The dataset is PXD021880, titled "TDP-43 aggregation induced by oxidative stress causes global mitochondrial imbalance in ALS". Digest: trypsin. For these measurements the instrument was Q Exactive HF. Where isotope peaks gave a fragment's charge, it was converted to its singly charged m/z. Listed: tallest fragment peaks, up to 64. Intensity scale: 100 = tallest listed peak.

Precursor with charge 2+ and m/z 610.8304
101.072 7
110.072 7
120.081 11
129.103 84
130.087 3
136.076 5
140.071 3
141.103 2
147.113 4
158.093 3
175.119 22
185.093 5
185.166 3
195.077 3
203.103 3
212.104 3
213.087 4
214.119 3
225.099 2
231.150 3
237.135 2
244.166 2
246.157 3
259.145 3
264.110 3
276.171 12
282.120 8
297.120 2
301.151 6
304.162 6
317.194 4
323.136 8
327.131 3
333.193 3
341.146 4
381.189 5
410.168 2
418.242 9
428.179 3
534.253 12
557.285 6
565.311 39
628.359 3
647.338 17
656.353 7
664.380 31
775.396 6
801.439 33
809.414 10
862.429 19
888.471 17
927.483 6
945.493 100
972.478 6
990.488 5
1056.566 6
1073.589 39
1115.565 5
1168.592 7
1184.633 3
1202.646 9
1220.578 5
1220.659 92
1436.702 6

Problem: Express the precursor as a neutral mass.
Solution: It is 1219.646 Da, since (m/z − 1.00728) × 2 gives that value.

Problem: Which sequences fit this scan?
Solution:
- FKGSHVFTAAR, almost certain

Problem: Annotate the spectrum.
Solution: 945.493 = y9; 1220.659 = prec; 1073.589 = y10; 565.311 = y5; 801.439 = y7; 664.380 = y6; 175.119 = y1; 888.471 = y8; 276.171 = b2; 120.081 = immonium F; 418.242 = y4; 282.120 = int. GSH; 110.072 = immonium H; 656.353 = b6; 927.483 = y9-H2O; 1056.566 = y10-NH3; 557.285 = b5; 381.189 = int. GSHV; 317.194 = y3; 259.145 = b2-NH3; 333.193 = b3; 264.110 = int. GSH-H2O; 628.359 = a6; 246.157 = y2; 158.093 = y1-NH3; 237.135 = int. HV; 225.099 = int. SH

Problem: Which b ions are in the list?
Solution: b2, b3, b5 and b6.

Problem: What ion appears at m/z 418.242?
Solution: Identity of m/z 418.242: y4 - the last 4 residues (TAAR), charge 1+.

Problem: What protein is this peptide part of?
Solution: Lupus La protein homolog (Ssb, P32067), residues 339 to 349.